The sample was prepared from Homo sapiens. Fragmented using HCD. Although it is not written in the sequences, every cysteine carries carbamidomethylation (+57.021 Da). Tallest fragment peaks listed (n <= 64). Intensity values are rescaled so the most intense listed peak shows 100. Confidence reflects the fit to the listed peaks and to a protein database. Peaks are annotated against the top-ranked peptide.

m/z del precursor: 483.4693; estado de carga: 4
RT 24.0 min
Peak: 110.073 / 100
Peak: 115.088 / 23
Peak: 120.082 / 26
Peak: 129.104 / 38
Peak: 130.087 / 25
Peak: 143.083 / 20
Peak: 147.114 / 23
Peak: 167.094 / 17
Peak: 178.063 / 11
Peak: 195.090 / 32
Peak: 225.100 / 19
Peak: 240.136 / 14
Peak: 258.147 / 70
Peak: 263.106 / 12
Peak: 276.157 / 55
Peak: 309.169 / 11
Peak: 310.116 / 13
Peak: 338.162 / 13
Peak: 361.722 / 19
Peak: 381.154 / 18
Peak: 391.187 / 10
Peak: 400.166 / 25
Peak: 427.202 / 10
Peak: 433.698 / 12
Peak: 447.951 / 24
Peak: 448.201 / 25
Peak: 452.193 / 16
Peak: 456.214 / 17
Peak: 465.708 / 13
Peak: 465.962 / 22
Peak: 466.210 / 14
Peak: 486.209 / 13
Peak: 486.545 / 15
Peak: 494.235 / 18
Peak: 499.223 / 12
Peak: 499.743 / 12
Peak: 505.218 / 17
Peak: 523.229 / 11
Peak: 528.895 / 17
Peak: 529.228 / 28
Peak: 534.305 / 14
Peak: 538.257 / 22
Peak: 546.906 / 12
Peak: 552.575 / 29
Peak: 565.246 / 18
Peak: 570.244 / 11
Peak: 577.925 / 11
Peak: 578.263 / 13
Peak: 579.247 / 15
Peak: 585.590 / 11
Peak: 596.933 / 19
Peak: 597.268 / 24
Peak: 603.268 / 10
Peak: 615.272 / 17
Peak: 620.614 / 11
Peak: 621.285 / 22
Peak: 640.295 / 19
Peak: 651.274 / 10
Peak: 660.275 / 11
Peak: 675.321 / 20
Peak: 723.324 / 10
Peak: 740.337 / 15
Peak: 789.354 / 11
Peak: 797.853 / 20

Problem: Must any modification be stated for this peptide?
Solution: No.

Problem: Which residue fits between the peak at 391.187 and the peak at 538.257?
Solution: Observed 147.070, residue mass 147.068, matched to phenylalanine (F).

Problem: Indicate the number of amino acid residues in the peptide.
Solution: 18 residues in total.

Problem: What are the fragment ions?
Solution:
  110.073 imm H
  115.088 a2
  120.082 imm F
  129.104 y1-18
  130.087 y1-17
  143.083 b2
  147.114 y1
  167.094 int(GH-28)
  195.090 int(GH)
  225.100 int(SH)
  258.147 y2-18
  263.106 int(FD)
  276.157 y2
  310.116 int(GHD)
  338.162 y5^2
  381.154 int(AGHD)
  391.187 y3
  400.166 int(HFD)
  427.202 y11^3
  433.698 y15^4
  447.951 y16^4
  448.201 y16^4 iso1
  452.193 b5
  465.708 y17^4
  465.962 y17^4 iso1
  466.210 y17^4 iso2
  499.743 y8^2
  505.218 b6-18
  523.229 b6
  538.257 y4
  552.575 b16^3
  570.244 b12-18^2
  577.925 y15^3
  578.263 y15^3 iso1
  579.247 b12^2
  596.933 y16^3
  597.268 y16^3 iso1
  603.268 y10-17^2
  620.614 y17^3
  640.295 y11^2
  675.321 y5
  740.337 y13^2
  797.853 y14^2

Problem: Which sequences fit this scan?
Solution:
1. AAGHDAEGSHSHVHFDEK, probability 99%